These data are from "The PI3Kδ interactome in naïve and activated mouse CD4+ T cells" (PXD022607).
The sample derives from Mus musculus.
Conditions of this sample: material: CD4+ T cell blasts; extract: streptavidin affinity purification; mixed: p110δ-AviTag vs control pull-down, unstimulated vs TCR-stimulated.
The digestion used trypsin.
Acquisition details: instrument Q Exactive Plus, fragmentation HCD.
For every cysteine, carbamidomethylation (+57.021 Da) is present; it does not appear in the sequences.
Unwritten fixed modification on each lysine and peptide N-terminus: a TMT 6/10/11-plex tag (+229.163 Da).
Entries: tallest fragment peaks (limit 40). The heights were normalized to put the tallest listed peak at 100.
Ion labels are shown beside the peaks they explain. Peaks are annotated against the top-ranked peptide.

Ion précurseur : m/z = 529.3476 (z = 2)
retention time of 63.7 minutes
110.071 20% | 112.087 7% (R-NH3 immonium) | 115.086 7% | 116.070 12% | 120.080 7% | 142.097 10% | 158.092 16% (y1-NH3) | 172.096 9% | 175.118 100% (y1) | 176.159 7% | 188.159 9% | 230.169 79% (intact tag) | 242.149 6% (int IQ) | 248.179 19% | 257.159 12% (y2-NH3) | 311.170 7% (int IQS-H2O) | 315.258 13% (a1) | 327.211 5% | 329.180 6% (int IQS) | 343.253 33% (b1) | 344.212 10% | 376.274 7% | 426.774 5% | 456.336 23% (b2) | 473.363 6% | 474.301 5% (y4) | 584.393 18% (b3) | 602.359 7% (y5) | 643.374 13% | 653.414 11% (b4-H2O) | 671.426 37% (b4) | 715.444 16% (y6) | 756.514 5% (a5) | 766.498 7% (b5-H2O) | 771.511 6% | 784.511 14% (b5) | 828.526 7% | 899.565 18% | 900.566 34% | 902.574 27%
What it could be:
* LIQSIVR	99%
Mods: only the fixed ones
Chemical formula: C45[13C]4H89N12[15N]O12
Monoisotopic mass: 1056.6858 Da
Precursor error: -4.9 ppm
Intensity explained: 64%
Protein match: Paired amphipathic helix protein Sin3a (Sin3a, Q60520)
Location: 1001-1007
Protein's organism: Mus musculus
Observed mass: 1056.681 Da
Order not fixed by the main ion series: none